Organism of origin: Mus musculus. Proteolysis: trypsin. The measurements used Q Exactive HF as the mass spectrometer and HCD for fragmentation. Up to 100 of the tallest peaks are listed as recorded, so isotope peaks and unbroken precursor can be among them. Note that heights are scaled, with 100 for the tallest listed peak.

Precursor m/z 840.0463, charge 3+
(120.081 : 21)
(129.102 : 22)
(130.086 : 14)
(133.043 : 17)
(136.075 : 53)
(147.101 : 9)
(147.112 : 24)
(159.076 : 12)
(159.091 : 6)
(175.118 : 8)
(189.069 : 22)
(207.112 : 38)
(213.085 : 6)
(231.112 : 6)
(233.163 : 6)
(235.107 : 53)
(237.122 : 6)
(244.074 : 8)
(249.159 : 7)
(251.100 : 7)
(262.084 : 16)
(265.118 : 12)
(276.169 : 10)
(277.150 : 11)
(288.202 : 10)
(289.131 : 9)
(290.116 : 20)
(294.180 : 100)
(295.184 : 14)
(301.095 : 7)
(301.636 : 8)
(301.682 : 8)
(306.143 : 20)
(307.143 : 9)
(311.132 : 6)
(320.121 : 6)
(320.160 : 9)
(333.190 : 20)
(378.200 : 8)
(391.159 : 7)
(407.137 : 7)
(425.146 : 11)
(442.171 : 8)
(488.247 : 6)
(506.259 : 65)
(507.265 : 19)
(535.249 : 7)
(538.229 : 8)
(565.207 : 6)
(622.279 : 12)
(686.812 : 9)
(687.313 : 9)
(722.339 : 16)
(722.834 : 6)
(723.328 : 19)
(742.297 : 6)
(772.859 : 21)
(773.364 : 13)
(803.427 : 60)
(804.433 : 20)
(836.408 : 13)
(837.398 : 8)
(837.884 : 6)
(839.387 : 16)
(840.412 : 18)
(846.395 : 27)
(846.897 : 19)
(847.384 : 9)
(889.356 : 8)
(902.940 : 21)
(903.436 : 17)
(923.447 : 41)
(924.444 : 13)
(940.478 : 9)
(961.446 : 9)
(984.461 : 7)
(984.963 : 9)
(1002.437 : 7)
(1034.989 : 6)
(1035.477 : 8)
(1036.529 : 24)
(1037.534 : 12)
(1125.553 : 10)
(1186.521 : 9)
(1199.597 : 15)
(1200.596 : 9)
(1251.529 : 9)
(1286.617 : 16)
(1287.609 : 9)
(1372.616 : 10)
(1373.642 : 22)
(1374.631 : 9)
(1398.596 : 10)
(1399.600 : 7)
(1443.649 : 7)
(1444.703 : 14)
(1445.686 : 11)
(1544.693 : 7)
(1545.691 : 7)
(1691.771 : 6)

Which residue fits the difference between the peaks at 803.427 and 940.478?
It works out to 137.051, which fits histidine (H) (residue mass 137.059).

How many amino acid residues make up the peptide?
It contains 22 residues.

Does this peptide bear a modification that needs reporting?
Yes, namely carbamidomethylation on C4 and carbamidomethylation on C12.

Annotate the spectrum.
y2 294.180 | y4 506.259 | y7 803.427 | immonium Y 136.075 | y8-NH3 923.447 | y15(2+) 846.395 | y1 147.112 | b2 189.069 | y1-H2O 129.102 | y16(2+) 902.940 | y14(2+) 772.859 | immonium F 120.081 | b3 290.116 | y7 isotope 804.433 | y4 isotope 507.265 | y15(2+) isotope 846.897 | immonium C(cam) 133.043 | y16(2+) isotope 903.436 | internal TC[Carbamidomethyl] 262.084 | y13(2+) 722.339 | y1-NH3 130.086 | y2 isotope 295.184 | y14(2+) isotope 773.364 | y8-NH3 isotope 924.444 | internal TY 265.118 | internal GT 159.076 | y2-NH3 277.150 | internal C[Carbamidomethyl]TY 425.146 | y2-H2O 276.169 | y12 1372.616 | y10 1125.553 | y12(2+) isotope 687.313 | y12(2+) 686.812 | y17(2+) isotope 984.963 | y8 940.478 | internal FTA 320.160 | b21(2+) 1186.521 | y15-H2O(2+) 837.398 | internal C[Carbamidomethyl]TYL 538.229 | internal TC[Carbamidomethyl]-H2O 244.074 | internal TYL 378.200 | internal C[Carbamidomethyl]TY-H2O 407.137 | y14 1544.693 | y17(2+) 984.461 | y14 isotope 1545.691 | y13 1443.649 | internal PD 213.085 | y18(2+) 1034.989 | y15-NH3(2+) 837.884 | internal TY-CO 237.122 | y4-H2O 488.247 | y15 1691.771

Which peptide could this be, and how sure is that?
MGTC[Carbamidomethyl]TYLFTASC[Carbamidomethyl]GQHPSLPDFK 99%